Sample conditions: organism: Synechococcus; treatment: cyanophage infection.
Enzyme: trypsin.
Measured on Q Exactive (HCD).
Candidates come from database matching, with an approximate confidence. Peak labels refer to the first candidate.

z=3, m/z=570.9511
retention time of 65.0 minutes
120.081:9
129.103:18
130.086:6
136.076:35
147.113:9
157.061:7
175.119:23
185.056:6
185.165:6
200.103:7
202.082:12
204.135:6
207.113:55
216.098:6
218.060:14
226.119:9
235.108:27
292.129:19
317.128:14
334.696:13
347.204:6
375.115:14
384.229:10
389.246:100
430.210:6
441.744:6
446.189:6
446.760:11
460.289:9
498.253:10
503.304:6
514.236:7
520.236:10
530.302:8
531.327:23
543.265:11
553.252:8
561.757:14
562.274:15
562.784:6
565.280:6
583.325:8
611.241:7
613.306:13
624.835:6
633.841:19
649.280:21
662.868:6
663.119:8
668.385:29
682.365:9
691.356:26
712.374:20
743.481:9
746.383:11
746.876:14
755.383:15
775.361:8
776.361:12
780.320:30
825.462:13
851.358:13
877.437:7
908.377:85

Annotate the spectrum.
y_1 at 175.119, y_6(2+) at 389.246, y_7(2+) at 446.760, y_8(2+) at 503.304, y_10(2+) at 633.841, y_11(2+) at 691.356, y_12(2+) at 755.383, b_2 at 202.082, y_10-18(2+) at 624.835, y_12-18(2+) at 746.383, y_12-17(2+) at 746.876, b_2-17 at 185.056, p-17(3+) at 565.280

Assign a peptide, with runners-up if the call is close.
SNQDTC[Carbamidomethyl]LN[Deamidated]HRPIVR
Estimated confidence: firm, 99%

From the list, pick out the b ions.
b2.

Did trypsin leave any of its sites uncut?
Missed sites: 0.